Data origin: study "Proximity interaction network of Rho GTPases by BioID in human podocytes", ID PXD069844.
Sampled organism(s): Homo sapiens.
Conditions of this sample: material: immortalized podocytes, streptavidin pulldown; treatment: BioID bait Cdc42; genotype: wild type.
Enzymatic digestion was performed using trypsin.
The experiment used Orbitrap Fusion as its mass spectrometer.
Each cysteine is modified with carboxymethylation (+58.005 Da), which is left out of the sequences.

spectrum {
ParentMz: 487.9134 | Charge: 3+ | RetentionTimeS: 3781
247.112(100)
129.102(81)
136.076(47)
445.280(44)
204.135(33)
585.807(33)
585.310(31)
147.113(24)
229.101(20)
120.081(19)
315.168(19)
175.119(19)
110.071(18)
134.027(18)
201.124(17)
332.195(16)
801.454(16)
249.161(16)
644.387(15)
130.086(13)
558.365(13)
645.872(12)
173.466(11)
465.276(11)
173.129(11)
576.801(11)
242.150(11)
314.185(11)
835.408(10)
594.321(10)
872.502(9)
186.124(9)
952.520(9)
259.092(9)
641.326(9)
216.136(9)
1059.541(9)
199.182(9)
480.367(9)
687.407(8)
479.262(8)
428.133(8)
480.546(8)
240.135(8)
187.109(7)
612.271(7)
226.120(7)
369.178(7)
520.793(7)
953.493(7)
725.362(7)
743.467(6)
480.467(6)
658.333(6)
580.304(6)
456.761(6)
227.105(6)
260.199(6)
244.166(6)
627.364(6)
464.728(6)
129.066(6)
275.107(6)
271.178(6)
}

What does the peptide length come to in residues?
12 amino acid residues.

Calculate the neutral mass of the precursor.
1460.718 Da; that is (m/z − 1.00728) times 3.

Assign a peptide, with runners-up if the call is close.
CLEEKNEILQGK 99%

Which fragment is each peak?
- 129.102: y_1-H2O
- 130.086: y_1-NH3
- 134.027: a_1
- 147.113: y_1
- 186.124: y_2-H2O
- 187.109: y_2-NH3
- 204.135: y_2
- 242.150: internal-LQ
- 247.112: a_2
- 259.092: internal-EE
- 275.107: b_2
- 314.185: y_3-H2O
- 315.168: y_3-NH3
- 332.195: y_3
- 445.280: y_4
- 456.761: y_8-NH3++
- 465.276: y_8++
- 520.793: y_9-H2O++
- 558.365: y_5
- 585.310: y_10-H2O++
- 585.807: y_10-NH3++
- 594.321: y_10++
- 687.407: y_6
- 801.454: y_7

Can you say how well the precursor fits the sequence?
That is an error of +0.2 ppm, since the calculated m/z is 487.9133.